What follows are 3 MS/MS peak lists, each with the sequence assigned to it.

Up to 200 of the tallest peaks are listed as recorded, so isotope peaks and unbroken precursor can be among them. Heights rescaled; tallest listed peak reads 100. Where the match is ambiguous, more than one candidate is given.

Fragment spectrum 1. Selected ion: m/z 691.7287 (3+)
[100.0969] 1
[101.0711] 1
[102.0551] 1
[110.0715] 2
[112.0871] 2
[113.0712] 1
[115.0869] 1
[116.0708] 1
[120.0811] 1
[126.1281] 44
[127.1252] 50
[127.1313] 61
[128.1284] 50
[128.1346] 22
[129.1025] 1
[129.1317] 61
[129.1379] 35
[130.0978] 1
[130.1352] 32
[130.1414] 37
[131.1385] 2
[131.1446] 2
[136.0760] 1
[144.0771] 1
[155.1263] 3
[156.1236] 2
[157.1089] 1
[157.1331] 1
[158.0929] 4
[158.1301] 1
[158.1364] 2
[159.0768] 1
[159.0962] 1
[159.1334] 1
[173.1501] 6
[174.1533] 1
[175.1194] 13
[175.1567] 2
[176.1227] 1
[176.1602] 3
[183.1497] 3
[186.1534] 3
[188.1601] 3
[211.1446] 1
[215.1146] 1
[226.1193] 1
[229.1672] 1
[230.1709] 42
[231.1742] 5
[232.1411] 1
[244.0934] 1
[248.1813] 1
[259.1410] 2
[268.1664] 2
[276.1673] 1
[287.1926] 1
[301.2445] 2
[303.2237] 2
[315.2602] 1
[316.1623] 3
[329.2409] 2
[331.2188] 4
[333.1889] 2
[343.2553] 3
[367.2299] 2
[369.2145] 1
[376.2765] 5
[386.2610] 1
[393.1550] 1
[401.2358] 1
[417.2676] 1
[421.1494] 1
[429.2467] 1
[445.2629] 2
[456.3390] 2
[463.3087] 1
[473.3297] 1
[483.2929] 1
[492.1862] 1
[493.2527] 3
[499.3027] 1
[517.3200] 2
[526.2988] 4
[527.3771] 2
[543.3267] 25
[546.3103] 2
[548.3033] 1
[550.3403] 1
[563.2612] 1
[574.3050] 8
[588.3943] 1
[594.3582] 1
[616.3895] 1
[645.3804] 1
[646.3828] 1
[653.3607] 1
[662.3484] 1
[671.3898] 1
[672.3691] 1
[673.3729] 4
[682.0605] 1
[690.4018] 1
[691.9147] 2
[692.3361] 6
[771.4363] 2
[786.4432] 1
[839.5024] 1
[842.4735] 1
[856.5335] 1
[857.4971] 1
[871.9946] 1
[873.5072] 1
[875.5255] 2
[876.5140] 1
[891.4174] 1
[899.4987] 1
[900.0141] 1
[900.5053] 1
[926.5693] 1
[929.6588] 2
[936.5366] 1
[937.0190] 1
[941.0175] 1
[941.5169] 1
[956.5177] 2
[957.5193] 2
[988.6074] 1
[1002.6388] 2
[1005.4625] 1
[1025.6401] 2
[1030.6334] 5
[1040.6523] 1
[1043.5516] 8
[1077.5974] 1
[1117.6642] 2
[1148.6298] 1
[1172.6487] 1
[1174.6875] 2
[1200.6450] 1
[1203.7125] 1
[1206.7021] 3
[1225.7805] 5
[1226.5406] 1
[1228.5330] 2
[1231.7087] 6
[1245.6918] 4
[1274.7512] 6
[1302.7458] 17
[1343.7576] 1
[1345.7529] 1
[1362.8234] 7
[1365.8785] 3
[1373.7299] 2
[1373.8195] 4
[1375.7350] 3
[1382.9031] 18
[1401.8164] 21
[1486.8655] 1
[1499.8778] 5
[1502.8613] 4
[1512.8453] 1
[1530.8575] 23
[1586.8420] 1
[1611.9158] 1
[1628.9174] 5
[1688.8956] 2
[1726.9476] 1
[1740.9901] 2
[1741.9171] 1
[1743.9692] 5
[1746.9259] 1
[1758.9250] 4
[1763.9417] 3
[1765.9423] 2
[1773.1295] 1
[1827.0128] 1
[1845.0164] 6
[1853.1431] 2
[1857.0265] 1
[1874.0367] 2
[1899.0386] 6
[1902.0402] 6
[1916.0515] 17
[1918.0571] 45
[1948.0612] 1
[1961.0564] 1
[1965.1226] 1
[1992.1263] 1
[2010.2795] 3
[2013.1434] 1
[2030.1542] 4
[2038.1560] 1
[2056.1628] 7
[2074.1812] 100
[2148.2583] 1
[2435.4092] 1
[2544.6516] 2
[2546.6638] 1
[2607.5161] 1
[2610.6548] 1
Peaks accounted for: 102.0551 immonium E | 112.0871 immonium R-NH3 | 126.1281 reporter | 127.1252 reporter | 127.1313 reporter | 128.1284 reporter | 128.1346 reporter | 129.1317 reporter | 129.1379 reporter | 130.1352 reporter | 130.1414 reporter | 131.1385 reporter | 131.1446 reporter | 157.1089 y1-H2O | 158.0929 y1-NH3 | 175.1194 y1 | 176.1227 y1+i | 230.1709 intact tag | 231.1742 intact tag+i | 259.1410 y2-NH3 | 268.1664 int(PLG) | 276.1673 y2 | 303.2237 a1 | 316.1623 y3-NH3 | 331.2188 b1 | 333.1889 y3 | 369.2145 int(PLGT) | 417.2676 a2 | 429.2467 y4-NH3 | 445.2629 b2 | 526.2988 y5-NH3 | 543.3267 y5 | 546.3103 a3 | 574.3050 b3 | 645.3804 a4 | 672.3691 y6 | 673.3729 b4 | 771.4363 y7 | 842.4735 y8 | 899.4987 y9 | 956.5177 y10 | 957.5193 y10+i | 1002.6388 a5 | 1030.6334 b5 | 1043.5516 y11 | 1117.6642 b6 | 1174.6875 b7 | 1203.7125 a8 | 1231.7087 b8 | 1274.7512 a9 | 1302.7458 b9 | 1373.8195 a10 | 1401.8164 b10 | 1499.8778 y13 | 1502.8613 a11 | 1512.8453 b11-H2O | 1530.8575 b11 | 1628.9174 y14 | 1740.9901 b13
Top hit: (tmt)-TNEVK(tmt)SGGAVEPLGTR
Est. probability: 0.99
Close rivals: -
Modified residues: a TMT 6/10/11-plex tag on the N-terminus and a TMT 6/10/11-plex tag on K5; Explained intensity: 62%; Source protein: Zinc finger protein ZPR1 (ZPR1, O75312); Protein's organism: Homo sapiens; Neutral mass: 2072.164 Da

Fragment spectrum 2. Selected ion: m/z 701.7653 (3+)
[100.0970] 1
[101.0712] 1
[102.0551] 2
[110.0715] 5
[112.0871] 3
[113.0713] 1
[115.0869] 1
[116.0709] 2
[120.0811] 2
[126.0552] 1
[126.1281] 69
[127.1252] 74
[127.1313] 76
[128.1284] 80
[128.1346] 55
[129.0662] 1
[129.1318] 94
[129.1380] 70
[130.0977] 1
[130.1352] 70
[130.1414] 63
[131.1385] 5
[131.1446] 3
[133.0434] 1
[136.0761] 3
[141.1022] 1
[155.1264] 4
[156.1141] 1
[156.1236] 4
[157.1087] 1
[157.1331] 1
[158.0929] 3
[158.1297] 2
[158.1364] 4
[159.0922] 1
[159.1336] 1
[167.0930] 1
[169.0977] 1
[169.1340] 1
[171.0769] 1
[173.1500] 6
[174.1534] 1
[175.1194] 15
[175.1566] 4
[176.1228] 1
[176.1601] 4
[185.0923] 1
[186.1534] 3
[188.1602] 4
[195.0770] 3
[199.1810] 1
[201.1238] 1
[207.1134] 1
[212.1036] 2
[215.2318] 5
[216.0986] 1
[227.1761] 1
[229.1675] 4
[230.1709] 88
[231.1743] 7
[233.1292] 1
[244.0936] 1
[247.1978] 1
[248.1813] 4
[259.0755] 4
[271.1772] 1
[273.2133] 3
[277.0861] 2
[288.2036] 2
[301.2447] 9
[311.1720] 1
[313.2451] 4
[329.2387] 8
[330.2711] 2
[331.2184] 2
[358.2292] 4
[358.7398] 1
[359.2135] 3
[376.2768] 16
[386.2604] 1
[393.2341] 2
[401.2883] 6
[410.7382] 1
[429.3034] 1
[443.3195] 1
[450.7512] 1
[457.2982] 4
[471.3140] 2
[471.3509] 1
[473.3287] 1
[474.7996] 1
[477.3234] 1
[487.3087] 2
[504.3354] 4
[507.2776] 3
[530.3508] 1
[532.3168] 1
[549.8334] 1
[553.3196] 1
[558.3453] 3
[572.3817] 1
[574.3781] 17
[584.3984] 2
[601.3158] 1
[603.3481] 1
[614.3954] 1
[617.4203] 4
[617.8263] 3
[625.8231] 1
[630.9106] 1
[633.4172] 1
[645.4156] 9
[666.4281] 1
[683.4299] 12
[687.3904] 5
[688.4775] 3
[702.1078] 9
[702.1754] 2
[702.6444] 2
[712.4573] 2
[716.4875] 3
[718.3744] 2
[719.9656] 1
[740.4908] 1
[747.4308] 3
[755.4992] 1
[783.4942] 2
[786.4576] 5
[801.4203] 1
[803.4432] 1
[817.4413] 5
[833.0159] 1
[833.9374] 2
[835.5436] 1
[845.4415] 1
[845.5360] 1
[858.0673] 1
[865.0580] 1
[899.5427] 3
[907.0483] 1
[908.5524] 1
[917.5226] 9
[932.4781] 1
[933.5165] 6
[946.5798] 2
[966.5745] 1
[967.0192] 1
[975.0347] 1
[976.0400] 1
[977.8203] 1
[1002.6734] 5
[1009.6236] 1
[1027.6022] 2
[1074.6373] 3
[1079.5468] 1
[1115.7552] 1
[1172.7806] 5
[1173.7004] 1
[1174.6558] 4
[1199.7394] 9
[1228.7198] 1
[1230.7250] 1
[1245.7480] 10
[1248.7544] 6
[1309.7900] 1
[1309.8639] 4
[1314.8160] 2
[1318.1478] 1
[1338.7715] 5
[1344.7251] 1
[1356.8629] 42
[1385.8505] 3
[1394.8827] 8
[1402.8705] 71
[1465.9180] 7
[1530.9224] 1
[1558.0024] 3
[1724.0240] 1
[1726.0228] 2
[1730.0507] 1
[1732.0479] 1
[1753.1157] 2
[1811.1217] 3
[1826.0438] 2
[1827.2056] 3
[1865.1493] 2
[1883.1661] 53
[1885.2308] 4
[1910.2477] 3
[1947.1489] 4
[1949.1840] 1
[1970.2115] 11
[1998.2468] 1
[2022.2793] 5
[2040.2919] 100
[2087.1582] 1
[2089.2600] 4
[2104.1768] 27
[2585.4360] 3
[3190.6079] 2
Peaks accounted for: 102.0551 a1 | 126.1281 reporter | 127.1252 reporter | 127.1313 reporter | 128.1284 reporter | 128.1346 reporter | 129.1318 reporter | 129.1380 reporter | 130.1352 reporter | 130.1414 reporter | 131.1385 reporter | 131.1446 reporter | 230.1709 intact tag | 231.1743 intact tag+i | 259.0755 b2-H2O | 277.0861 b2 | 376.2768 y1 | 477.3234 y2 | 574.3781 y3 | 645.4156 y4 | 683.4299 b4-CH4SO | 747.4308 b4 | 1002.6734 y5 | 1115.7552 y6 | 1172.7806 y7 | 1356.8629 y9 | 1394.8827 b9-CH4SO | 1465.9180 b10-CH4SO | 1827.2056 y11 | 1910.2477 y12-CH4SO
Top hit: (ac)-SM(ox)LK(tmt)PSGLK(tmt)APTK(tmt)
Est. probability: 0.90
Close rivals: -
Modified residues: acetylation on the N-terminus, oxidation on M2, a TMT 6/10/11-plex tag on K4, a TMT 6/10/11-plex tag on K9 and a TMT 6/10/11-plex tag on K13; Explained intensity: 58%; Source protein: CAP-Gly domain-containing linker protein 1 (CLIP1, P30622); Protein's organism: Homo sapiens; Neutral mass: 2102.274 Da

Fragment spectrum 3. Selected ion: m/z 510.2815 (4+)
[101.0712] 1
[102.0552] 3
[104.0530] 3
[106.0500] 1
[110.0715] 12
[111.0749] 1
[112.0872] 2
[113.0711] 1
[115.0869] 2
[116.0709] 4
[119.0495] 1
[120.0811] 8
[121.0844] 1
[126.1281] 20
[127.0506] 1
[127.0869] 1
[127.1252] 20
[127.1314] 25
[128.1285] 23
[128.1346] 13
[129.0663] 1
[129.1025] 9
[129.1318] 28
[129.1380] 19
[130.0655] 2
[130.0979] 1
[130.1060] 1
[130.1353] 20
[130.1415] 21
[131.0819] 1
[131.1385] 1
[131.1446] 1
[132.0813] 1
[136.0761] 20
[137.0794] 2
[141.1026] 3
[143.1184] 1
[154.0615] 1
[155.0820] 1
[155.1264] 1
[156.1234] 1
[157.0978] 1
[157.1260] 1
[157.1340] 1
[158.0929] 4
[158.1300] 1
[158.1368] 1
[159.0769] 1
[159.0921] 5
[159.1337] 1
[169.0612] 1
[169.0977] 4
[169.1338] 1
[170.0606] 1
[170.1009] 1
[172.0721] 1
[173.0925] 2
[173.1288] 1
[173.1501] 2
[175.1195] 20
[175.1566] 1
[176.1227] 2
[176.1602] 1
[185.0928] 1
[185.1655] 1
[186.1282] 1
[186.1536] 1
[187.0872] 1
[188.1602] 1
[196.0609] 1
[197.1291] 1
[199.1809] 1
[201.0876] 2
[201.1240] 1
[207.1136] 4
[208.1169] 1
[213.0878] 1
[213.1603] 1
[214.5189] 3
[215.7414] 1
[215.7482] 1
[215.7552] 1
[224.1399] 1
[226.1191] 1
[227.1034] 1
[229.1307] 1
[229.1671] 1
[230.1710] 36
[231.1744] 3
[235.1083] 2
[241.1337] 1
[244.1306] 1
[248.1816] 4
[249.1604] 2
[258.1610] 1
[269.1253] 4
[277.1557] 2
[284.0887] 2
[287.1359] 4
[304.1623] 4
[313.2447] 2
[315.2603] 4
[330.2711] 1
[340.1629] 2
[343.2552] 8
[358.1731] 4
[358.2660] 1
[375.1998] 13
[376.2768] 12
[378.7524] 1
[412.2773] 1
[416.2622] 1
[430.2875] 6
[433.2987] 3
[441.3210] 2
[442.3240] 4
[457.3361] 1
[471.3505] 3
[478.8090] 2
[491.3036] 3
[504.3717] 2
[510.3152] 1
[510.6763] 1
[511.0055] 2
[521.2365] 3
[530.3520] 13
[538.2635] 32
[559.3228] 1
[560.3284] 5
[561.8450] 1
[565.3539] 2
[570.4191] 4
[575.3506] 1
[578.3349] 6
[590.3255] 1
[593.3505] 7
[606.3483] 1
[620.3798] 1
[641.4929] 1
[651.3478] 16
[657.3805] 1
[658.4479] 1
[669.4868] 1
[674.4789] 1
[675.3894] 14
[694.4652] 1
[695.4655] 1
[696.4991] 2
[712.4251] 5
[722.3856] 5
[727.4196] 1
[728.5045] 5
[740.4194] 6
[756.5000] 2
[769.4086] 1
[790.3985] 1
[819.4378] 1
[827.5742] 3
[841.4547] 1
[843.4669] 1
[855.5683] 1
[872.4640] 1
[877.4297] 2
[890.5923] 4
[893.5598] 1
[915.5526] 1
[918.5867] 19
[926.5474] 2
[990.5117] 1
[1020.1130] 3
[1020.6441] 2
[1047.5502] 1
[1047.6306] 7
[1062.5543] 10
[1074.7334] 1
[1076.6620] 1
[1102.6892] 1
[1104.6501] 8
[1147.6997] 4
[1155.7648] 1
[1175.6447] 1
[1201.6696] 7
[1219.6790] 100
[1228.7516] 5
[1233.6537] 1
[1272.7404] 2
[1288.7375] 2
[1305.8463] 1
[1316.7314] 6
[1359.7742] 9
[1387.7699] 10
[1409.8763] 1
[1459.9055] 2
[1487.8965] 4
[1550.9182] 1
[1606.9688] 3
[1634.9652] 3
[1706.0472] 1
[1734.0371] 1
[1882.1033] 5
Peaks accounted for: 102.0552 immonium E | 104.0530 immonium M | 112.0872 immonium R-NH3 | 126.1281 reporter | 127.1252 reporter | 127.1314 reporter | 128.1285 reporter | 128.1346 reporter | 129.1318 reporter | 129.1380 reporter | 130.1353 reporter | 130.1415 reporter | 131.1385 reporter | 131.1446 reporter | 136.0761 immonium Y | 137.0794 immonium Y+i | 141.1026 int(PA-CO) | 158.0929 y1-NH3 | 169.0977 int(PA) | 170.1009 int(PA)+i | 173.0925 int(AE-CO) | 175.1195 y1 | 176.1227 y1+i | 185.0928 int(DP-CO) | 201.0876 int(AE) | 207.1136 int(YA-CO) | 208.1169 int(YA-CO)+i | 213.0878 int(DP) | 230.1710 intact tag | 231.1744 intact tag+i | 235.1083 int(YA) | 249.1604 int(IY-CO) | 277.1557 int(IY) | 287.1359 y2-NH3 | 304.1623 y2 | 315.2603 a1 | 343.2552 b1 | 358.1731 y3-NH3 | 375.1998 y3 | 412.2773 b2-H2O | 430.2875 b2 | 521.2365 y4-NH3 | 538.2635 y4 | 651.3478 y5 | 722.3856 y6 | 819.4378 y7 | 890.5923 a4 | 918.5867 b4 | 1047.6306 b5 | 1076.6620 a6 | 1104.6501 b6 | 1201.6696 b7-H2O | 1219.6790 b7 | 1288.7375 a8 | 1316.7314 b8 | 1359.7742 a9 | 1387.7699 b9
Top hit: (tmt)-LSMK(tmt)EGDPAIYAER
Est. probability: 0.99
Close rivals: -
Modified residues: a TMT 6/10/11-plex tag on the N-terminus and a TMT 6/10/11-plex tag on K4; Explained intensity: 67%; Source protein: Testin (TES, Q9UGI8); Protein's organism: Homo sapiens; Neutral mass: 2037.097 Da

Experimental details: This sample is of Homo sapiens origin. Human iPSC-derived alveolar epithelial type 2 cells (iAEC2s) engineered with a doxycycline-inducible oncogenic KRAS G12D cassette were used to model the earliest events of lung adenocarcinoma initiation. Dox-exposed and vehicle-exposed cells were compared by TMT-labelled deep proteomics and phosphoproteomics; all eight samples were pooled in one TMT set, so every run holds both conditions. Protein digestion was performed with trypsin. The measurements were made on Q Exactive HF-X. Fragment peaks have been charge-reduced to 1+ wherever their charge could be determined.